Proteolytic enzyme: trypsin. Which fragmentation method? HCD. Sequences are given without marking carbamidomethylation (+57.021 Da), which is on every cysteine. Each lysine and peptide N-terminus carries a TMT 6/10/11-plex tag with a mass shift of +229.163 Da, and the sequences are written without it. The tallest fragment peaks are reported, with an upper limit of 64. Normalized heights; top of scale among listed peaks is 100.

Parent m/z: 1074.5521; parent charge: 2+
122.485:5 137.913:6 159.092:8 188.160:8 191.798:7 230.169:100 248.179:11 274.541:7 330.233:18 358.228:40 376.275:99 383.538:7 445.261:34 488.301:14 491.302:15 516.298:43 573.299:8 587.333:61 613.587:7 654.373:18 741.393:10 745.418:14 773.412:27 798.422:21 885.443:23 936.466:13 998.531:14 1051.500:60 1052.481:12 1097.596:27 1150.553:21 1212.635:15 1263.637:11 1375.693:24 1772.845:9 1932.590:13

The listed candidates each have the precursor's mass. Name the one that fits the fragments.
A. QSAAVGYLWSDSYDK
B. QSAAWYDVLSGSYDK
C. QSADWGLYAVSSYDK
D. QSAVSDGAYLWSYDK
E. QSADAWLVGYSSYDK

B. How many b and y ions does each candidate match? 9 for A, 20 for B, 10 for C, 8 for D and 8 for E.

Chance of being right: 99%
Fragment matches:
* 230.169 = whole tag
* 376.275 = y1
* 587.333 = b4
* 1051.500 = b7
* 516.298 = b3
* 358.228 = b1
* 445.261 = b2
* 773.412 = b5
* 1097.596 = y8
* 1375.693 = y10
* 885.443 = y6
* 798.422 = y5
* 1150.553 = b8
* 330.233 = a1
* 654.373 = y3
* 491.302 = y2
* 1212.635 = y9
* 998.531 = y7
* 745.418 = a5
* 488.301 = a3
* 936.466 = b6
* 1263.637 = b9
* 741.393 = y4
* 1772.845 = b14
* 159.092 = immonium W